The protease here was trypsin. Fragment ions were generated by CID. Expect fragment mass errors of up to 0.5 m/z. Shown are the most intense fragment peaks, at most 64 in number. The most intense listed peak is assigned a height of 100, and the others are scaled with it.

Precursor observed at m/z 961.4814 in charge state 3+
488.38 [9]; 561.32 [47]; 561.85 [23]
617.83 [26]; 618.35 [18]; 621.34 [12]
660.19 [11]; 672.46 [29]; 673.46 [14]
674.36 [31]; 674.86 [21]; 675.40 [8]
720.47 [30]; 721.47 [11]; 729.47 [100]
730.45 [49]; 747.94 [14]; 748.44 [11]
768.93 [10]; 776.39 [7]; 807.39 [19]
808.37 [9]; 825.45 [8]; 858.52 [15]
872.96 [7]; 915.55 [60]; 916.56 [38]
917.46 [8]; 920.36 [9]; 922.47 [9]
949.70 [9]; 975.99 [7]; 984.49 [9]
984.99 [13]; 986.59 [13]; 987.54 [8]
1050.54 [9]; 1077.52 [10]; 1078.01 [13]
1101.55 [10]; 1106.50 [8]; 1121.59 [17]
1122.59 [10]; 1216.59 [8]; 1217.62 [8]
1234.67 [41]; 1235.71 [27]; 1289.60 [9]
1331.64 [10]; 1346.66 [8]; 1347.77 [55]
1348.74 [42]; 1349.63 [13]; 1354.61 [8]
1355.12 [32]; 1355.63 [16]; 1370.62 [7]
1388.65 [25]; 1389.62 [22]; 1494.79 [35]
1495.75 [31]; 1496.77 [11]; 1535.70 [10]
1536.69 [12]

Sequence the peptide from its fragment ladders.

The precursor has m/z 961.4814 and charge 3+, which gives a neutral mass of 2881.422 Da.

y series | from C-terminus | start H2O + H+ (19.018):
y(n) 488.38: +469.36 = a gap, left open
y(n) 672.46: +184.08 = perhaps A + L/I, or P + S (order unknown)
y(n) 729.47: +57.01 = G
y(n) 858.52: +129.05 = E
y(n) 915.55: +57.03 = G
y(n) 986.59: +71.04 = A
y(n) 1101.55: +114.96 = D
y(n) 1216.59: +115.04 = D
y(n) 1331.64: +115.05 = D
y(n) 1388.65: +57.01 = G
y(n) 1535.70: +147.05 = F
Delta mass, final y ion to intact peptide (MH+): 1346.73 = a gap, left open

Starting from a proton (1.007), the b series reads from the N-terminus:
b(n) 621.34: +620.33 = perhaps C(+57.02) + R, after taking off the terminal +304.21 (order unknown)
b(n) 720.47: +99.13 = V
b(n) 807.39: +86.92 = S
b(n) 922.47: +115.08 = D
b(n) 1050.54: +128.07 = Q
b(n) 1121.59: +71.05 = A
b(n) 1234.67: +113.08 = L/I
b(n) 1347.77: +113.10 = L/I
b(n) 1494.79: +147.02 = F

The steps fix <620.33>VSDQALLFGDDDAGEG<184.08><469.36>, where a mass stands for residues that they leave open. Any L could be I.

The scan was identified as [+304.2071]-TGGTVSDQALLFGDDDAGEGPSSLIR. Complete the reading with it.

620.33 Da is [+304.2071]-TGGT, whose residues add up to 620.345.
184.08 Da is PS, whose residues add up to 184.085.
469.36 Da is SLIR, whose residues add up to 469.301.
Its calculated mass is 2881.427 Da, and the precursor gives 2881.422.

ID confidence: near certain
Identified fragments:
488.38,y4+
672.46,y6+
729.47,y7+
858.52,y8+
915.55,y9+
986.59,y10+
1101.55,y11+
1216.59,y12+
1331.64,y13+
1388.65,y14+
1535.70,y15+
621.34,b4+
720.47,b5+
807.39,b6+
922.47,b7+
1050.54,b8+
1121.59,b9+
561.32,b9++
1234.67,b10+
1347.77,b11+
674.36,b11++
1494.79,b12+
776.39,b13++
984.49,b17++
1078.01,b19++
1106.50,b20++
1355.12,b25++
1370.62,y14-H2O+
673.46,y6+ M+1
721.47,b5+ M+1
730.45,y7+ M+1
808.37,b6+ M+1
916.56,y9+ M+1
987.54,y10+ M+1
1122.59,b9+ M+1
1235.71,b10+ M+1
1348.74,b11+ M+1
1389.62,y14+ M+1
1495.75,b12+ M+1